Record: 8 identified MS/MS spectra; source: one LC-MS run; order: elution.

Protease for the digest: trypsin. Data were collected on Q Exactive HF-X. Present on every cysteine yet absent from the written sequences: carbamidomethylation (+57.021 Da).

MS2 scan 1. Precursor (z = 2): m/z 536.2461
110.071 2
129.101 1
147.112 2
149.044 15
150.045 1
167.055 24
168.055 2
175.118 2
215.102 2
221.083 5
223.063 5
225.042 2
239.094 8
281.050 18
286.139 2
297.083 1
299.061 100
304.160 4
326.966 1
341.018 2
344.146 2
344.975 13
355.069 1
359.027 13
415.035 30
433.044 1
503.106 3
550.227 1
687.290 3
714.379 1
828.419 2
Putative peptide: VDAVHMDER
Estimated confidence: 90%
Marked peaks: 175.12 (y1); 304.16 (y2); 550.23 (y4); 687.29 (y5); 344.15 (y5^2+); 215.10 (b2); 286.14 (b3); 110.07 (imm H)

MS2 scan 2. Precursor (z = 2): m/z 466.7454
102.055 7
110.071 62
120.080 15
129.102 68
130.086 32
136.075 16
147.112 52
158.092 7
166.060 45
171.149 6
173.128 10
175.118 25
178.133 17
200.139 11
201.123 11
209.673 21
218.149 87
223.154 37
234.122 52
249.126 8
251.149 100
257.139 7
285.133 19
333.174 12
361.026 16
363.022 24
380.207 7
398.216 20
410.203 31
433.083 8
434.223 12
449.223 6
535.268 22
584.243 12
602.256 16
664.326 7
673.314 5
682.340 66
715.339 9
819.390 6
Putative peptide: LHFTTDAK
Estimated confidence: 99%
Marked peaks: 147.11 (y1); 218.15 (y2); 333.17 (y3); 434.22 (y4); 535.27 (y5); 682.34 (y6); 819.39 (y7); 410.20 (y7^2+); 251.15 (b2); 398.22 (b3); 715.34 (b6); 129.10 (y1-H2O); 130.09 (y1-NH3); 200.14 (y2-H2O); 201.12 (y2-NH3); 664.33 (y6-H2O); 380.21 (b3-H2O); 223.15 (a2); 257.14 (internal-HF-CO); 285.13 (internal-HF); 110.07 (imm H); 120.08 (imm F)

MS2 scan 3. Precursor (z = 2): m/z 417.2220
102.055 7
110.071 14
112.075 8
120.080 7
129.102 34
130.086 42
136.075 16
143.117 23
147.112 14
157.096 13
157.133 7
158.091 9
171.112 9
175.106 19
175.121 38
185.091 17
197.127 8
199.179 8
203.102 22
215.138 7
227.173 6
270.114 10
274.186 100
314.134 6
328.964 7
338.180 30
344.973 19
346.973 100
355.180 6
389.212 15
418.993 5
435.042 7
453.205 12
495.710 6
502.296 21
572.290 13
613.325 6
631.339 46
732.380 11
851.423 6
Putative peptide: TTEIDVR
Estimated confidence: 99%
Marked peaks: 175.12 (y1); 274.19 (y2); 389.21 (y3); 502.30 (y4); 631.34 (y5); 732.38 (y6); 203.10 (b2); 158.09 (y1-NH3); 613.33 (y5-H2O); 185.09 (b2-H2O); 314.13 (b3-H2O); 175.11 (a2); 102.06 (imm E)

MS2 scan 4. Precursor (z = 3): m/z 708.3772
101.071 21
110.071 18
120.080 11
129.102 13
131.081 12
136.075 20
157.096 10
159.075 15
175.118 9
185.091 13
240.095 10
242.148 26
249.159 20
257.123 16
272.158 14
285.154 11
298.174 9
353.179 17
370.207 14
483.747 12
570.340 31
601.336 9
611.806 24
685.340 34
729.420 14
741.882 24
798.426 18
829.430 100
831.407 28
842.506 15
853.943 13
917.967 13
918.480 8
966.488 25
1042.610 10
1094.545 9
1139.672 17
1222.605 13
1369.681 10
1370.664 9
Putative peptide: SAIQQLLFGAQHPMLQQGR
Estimated confidence: 99%
Marked peaks: 175.12 (y1); 601.34 (y5); 829.43 (y7); 966.49 (y8); 483.75 (y8^2+); 1094.55 (y9); 1222.61 (y11); 611.81 (y11^2+); 1369.68 (y12); 685.34 (y12^2+); 741.88 (y13^2+); 798.43 (y14^2+); 159.08 (b2); 272.16 (b3); 853.94 (y15-NH3^2+); 917.97 (y16-NH3^2+); 131.08 (a2); 242.15 (internal-IQ); 257.12 (internal-QQ); 370.21 (internal-IQQ); 101.07 (imm Q); 110.07 (imm H); 120.08 (imm F)

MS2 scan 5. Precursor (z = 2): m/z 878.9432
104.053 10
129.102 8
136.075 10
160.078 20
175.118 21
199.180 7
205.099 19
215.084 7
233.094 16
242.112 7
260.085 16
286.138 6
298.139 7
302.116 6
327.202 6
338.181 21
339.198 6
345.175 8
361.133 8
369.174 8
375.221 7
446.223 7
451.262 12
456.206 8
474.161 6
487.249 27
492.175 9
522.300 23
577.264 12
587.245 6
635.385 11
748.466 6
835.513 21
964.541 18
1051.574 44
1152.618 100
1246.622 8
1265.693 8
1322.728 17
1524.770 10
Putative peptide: MTSDGITSESLLAIYR
Estimated confidence: 99%
Marked peaks: 175.12 (y1); 338.18 (y2); 451.26 (y3); 522.30 (y4); 635.39 (y5); 748.47 (y6); 964.54 (y8); 1051.57 (y9); 1152.62 (y10); 1265.69 (y11); 1322.73 (y12); 1524.77 (y14); 233.09 (b2); 492.18 (b5); 215.08 (b2-H2O); 302.12 (b3-H2O); 474.16 (b5-H2O); 587.25 (b6-H2O); 205.10 (a2); 260.09 (internal-SDG); 286.14 (internal-DGI); 361.13 (internal-TSDG); 104.05 (imm M); 136.08 (imm Y)

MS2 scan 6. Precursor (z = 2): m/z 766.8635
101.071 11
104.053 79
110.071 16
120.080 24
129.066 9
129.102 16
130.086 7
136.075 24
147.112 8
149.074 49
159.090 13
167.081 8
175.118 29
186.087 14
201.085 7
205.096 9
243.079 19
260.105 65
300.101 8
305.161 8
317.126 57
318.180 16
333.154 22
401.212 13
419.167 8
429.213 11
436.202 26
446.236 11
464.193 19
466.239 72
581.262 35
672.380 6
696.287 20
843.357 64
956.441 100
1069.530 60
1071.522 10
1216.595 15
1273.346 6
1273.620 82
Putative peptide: MQGFIIFDDYGAR
Estimated confidence: 99%
Marked peaks: 175.12 (y1); 466.24 (y4); 581.26 (y5); 696.29 (y6); 843.36 (y7); 956.44 (y8); 1069.53 (y9); 1216.60 (y10); 1273.62 (y11); 260.11 (b2); 317.13 (b3); 464.19 (b4); 243.08 (b2-NH3); 300.10 (b3-NH3); 436.20 (a4); 129.07 (internal-GA); 186.09 (internal-QG); 205.10 (internal-GF); 318.18 (internal-GFI); 333.15 (internal-QGF); 446.24 (internal-QGFI); 101.07 (imm Q); 104.05 (imm M); 120.08 (imm F); 136.08 (imm Y)

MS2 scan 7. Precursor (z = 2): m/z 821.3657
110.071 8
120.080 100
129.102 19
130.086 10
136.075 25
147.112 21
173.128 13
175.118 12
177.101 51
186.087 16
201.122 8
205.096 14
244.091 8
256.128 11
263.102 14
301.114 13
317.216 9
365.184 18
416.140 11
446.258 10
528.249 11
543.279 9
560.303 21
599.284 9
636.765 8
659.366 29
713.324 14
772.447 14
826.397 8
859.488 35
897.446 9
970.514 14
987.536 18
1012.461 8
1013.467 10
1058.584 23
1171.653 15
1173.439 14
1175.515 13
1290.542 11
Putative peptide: GFFDYDALNAYSMK
Estimated confidence: 99%
Marked peaks: 147.11 (y1); 365.18 (y3); 528.25 (y4); 599.28 (y5); 713.32 (y6); 826.40 (y7); 897.45 (y8); 1012.46 (y9); 1290.54 (y11); 205.10 (b2); 129.10 (y1-H2O); 130.09 (y1-NH3); 177.10 (a2); 186.09 (internal-NA); 263.10 (internal-FD); 120.08 (imm F); 136.08 (imm Y); 1013.47 (y9 isotope)

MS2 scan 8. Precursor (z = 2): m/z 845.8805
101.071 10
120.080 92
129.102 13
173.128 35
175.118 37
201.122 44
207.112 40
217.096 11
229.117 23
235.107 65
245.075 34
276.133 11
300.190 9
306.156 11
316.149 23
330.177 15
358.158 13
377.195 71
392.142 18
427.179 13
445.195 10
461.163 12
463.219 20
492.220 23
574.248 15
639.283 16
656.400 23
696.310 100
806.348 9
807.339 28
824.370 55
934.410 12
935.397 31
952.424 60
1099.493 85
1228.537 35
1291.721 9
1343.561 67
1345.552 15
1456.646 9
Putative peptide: FSIDEFQQGFDAMR
Estimated confidence: 99%
Marked peaks: 175.12 (y1); 306.16 (y2); 377.20 (y3); 492.22 (y4); 639.28 (y5); 696.31 (y6); 824.37 (y7); 952.42 (y8); 1099.49 (y9); 1228.54 (y10); 1343.56 (y11); 1456.65 (y12); 235.11 (b2); 463.22 (b4); 807.34 (y7-NH3); 934.41 (y8-H2O); 935.40 (y8-NH3); 217.10 (b2-H2O); 330.18 (b3-H2O); 574.25 (b5-H2O); 207.11 (a2); 173.13 (internal-SI-CO); 201.12 (internal-SI); 229.12 (internal-ID); 245.08 (internal-DE); 276.13 (internal-FQ); 316.15 (internal-SID); 358.16 (internal-IDE); 392.14 (internal-DEF); 101.07 (imm Q); 120.08 (imm F)